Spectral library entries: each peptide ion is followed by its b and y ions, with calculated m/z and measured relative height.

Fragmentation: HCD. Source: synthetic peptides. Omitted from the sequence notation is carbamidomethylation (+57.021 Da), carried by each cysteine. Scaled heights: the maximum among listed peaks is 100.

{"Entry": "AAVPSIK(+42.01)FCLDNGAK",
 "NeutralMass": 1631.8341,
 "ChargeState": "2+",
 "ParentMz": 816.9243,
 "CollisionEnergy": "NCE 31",
 "mzs": [143.081,147.113,242.150,275.171,389.214,504.241,547.769,604.311,617.325,696.353,745.887,777.356,924.424,1094.530,1207.614,1294.646,1391.699],
 "intensities": [12,10,13,6,15,12,9,12,11,100,7,29,60,50,16,20,51],
 "annotation": ["b2","y1","b3","y3","y4","y5","y9^2+","y10^2+","y6","y12^2+","y13^2+","y7","y8","y9","y10","y11","y12"]}

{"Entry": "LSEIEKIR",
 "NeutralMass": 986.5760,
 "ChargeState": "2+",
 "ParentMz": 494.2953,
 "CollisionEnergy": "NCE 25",
 "mzs": [175.119,201.123,288.203,329.716,330.166,394.237,416.298,437.753,443.250,545.341,572.293,658.425,700.388,787.467,813.472,874.499],
 "intensities": [11,23,8,8,18,42,19,100,8,50,3,40,2,45,4,35],
 "annotation": ["y1","b2","y2","y5^2+","b3","y6^2+","y3","y7^2+","b4","y4","b5","y5","b6","y6","b7","y7"]}

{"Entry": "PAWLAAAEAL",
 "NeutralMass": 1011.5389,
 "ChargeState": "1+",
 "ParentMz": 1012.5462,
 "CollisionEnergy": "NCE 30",
 "mzs": [132.102,169.097,355.176,468.261,539.298,610.335,681.372,810.414,881.452],
 "intensities": [1,18,100,74,74,72,36,29,12],
 "annotation": ["y1","b2","b3","b4","b5","b6","b7","b8","b9"]}

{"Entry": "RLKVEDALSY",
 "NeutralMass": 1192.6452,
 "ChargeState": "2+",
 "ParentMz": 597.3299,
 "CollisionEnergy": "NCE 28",
 "mzs": [182.081,269.113,270.192,313.703,371.216,382.197,398.287,406.735,463.277,497.356,506.793,626.398,741.425,812.462,925.547,1012.579],
 "intensities": [38,100,6,2,8,6,7,28,61,9,47,14,22,33,94,15],
 "annotation": ["y1","y2","b2","b5^2+","b6^2+","y3","b3","b7^2+","b8^2+","b4","b9^2+","b5","b6","b7","b8","b9"]}

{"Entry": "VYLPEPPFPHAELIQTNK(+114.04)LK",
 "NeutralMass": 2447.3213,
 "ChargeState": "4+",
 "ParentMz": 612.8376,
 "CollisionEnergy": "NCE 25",
 "mzs": [147.113,260.197,263.139,359.216,376.223,423.246,479.788,502.335,602.318,616.344,636.370,659.358,691.709,717.425,729.404,730.385,745.888,753.425,802.430,845.484,866.459,875.486,924.012,958.568,988.534,1037.060,1071.652],
 "intensities": [3,3,85,2,23,3,2,3,3,58,1,1,100,20,35,3,4,5,2,12,2,9,79,3,3,3,2],
 "annotation": ["y1","y2","b2","y5^2+","b3","y6^2+","y7^2+","y3","b5","y15^3+","y10^2+","y16^3+","y17^3+","y5","y18^3+","b18^3+","b13^2+","y12^2+","b14^2+","y6","b15^2+","y14^2+","y15^2+","y7","y16^2+","y17^2+","y8"]}

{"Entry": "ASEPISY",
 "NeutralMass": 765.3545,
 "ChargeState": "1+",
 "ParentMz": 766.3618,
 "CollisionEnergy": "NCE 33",
 "mzs": [159.076,182.081,269.113,288.119,382.197,385.172,479.250,498.256,608.293],
 "intensities": [17,10,60,12,8,34,100,13,5],
 "annotation": ["b2","y1","y2","b3","y3","b4","y4","b5","y5"]}

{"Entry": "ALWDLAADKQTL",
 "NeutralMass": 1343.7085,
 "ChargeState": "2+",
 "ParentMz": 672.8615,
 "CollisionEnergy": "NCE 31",
 "mzs": [132.102,185.128,233.150,361.208,486.235,489.303,580.801,599.319,604.330,670.356,675.367,741.393,746.404,856.420,859.488,974.515,984.515,1112.573,1160.595,1213.621],
 "intensities": [28,66,70,12,100,32,4,32,38,26,76,12,98,6,54,64,12,34,24,6],
 "annotation": ["y1","b2","y2","y3","b4","y4","y10^2+","b5","y5","b6","y6","b7","y7","b8","y8","y9","b9","b10","y10","b11"]}

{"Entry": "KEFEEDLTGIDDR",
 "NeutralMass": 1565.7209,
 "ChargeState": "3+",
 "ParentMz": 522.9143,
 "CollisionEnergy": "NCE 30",
 "mzs": [175.119,258.145,259.632,288.143,290.146,338.667,389.666,405.173,496.732,517.243,518.257,534.256,575.278,663.298,676.326,778.325,789.410,891.409,992.457,1049.479],
 "intensities": [15,3,3,2,35,15,4,43,11,26,21,7,100,8,50,57,3,22,2,3],
 "annotation": ["y1","b2","y4^2+","y5^2+","y2","y6^2+","b6^2+","y3","b8^2+","y9^2+","y4","b4","y5","b5","y6","b6","y7","b7","b8","b9"]}

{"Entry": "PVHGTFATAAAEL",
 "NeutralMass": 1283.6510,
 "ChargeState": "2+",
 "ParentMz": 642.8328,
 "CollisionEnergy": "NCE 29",
 "mzs": [132.102,197.128,261.145,332.182,334.187,355.685,391.209,403.219,406.208,441.727,474.256,477.246,492.257,512.764,575.304,577.285,639.325,710.362,793.409,811.410,882.447,953.484,1024.521,1153.564],
 "intensities": [15,14,18,10,6,3,3,3,19,90,3,100,6,25,1,10,8,16,15,17,39,56,53,15],
 "annotation": ["y1","b2","y2","y3","b3","b7^2+","b4","y4","b8^2+","b9^2+","y5","b10^2+","b5","b11^2+","y6","b12^2+","b6","b7","y8","b8","b9","b10","b11","b12"]}